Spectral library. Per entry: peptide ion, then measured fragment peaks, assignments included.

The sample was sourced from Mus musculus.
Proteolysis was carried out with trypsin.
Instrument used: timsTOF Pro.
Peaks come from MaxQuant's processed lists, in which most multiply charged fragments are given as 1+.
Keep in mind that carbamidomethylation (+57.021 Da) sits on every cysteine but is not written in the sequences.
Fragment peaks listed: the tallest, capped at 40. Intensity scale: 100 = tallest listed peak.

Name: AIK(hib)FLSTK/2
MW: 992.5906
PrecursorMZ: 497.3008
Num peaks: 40
231.154 2
314.226 1
321.080 1
335.194 6 y3
335.714 1
346.226 2
355.180 1
356.219 1
399.261 12 b3
405.145 1
405.236 2 y6++
405.249 2
405.741 3
415.267 2
439.229 2
448.277 5 y4
461.782 4 y7++
475.290 5 internal IK(hib)F
488.802 2
543.288 2
545.293 1
546.331 4 b4
553.312 2
576.384 1
577.338 1 y5-H2O
595.343 46 y5
613.411 1
659.410 1 b5
670.417 2
694.378 1
697.385 1
700.377 1
715.436 1
788.454 1
791.467 13 y6-H2O
809.476 100 y6
914.526 1
922.561 2 y7
993.493 12
993.593 64 parent
Conf.: 90%

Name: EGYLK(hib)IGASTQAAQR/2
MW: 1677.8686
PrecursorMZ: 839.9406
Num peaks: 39
258.148 1
328.218 2
350.133 4 b3
435.223 1 a4
445.252 1 y4
463.216 3 b4
464.233 1
491.284 1 internal YLK(hib)
585.253 1
603.262 2
608.827 3 y11++
631.331 1
649.351 4 a5
659.339 9 b5-H2O
674.296 3
674.362 2 y6
676.332 1
677.349 12 b5
747.410 1
761.389 6 y7
762.437 3 a6
772.417 3 b6-H2O
790.431 14 b6
834.431 2
847.458 2 b7
889.446 48 y9
919.491 2
1002.531 22 y10
1216.667 6 y11
1218.657 1
1330.733 2
1467.730 2
1479.728 2
1642.839 2
1659.870 4
1661.858 2
1664.843 1
1678.877 100 parent
1681.859 20
Conf.: 90%